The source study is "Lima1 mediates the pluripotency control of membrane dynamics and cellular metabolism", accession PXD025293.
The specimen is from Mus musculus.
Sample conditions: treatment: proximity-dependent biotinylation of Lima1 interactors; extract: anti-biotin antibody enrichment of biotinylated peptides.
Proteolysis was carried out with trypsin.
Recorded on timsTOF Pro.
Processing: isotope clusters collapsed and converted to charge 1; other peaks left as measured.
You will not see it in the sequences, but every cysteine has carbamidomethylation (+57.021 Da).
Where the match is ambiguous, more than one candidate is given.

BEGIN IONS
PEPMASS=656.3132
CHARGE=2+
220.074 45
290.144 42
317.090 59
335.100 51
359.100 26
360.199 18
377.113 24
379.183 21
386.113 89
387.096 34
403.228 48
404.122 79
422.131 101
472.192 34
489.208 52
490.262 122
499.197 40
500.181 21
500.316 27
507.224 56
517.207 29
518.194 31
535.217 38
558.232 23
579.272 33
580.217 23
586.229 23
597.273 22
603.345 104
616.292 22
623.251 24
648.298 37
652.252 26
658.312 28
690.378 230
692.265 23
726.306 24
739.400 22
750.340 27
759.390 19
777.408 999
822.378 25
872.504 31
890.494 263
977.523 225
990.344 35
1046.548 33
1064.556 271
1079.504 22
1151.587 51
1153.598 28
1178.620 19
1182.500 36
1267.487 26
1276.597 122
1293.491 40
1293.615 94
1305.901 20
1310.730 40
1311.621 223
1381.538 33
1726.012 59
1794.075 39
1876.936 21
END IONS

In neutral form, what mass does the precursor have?
By the relation M = (m/z − 1.00728) × 2, M is 1310.612 Da.

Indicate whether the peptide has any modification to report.
No.

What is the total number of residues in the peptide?
The peptide is 12 residues long.

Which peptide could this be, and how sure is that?
* CSSSISSISLDR, firm, 99%

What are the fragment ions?
290.144 -> y2+ | 403.228 -> y3+ | 490.262 -> y4+ | 603.345 -> y5+ | 690.378 -> y6+ | 777.408 -> y7+ | 890.494 -> y8+ | 977.523 -> y9+ | 1064.556 -> y10+ | 1151.587 -> y11+ | 335.100 -> b3+ | 422.131 -> b4+ | 535.217 -> b5+ | 759.390 -> y7-H2O+ | 1046.548 -> y10-H2O+ | 317.090 -> b3-H2O+ | 404.122 -> b4-H2O+ | 517.207 -> b5-H2O+ | 220.074 -> a2+ | 507.224 -> a5+ | 1311.621 -> parent+

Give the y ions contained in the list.
y2, y3, y4, y5, y6, y7, y8, y9, y10 and y11.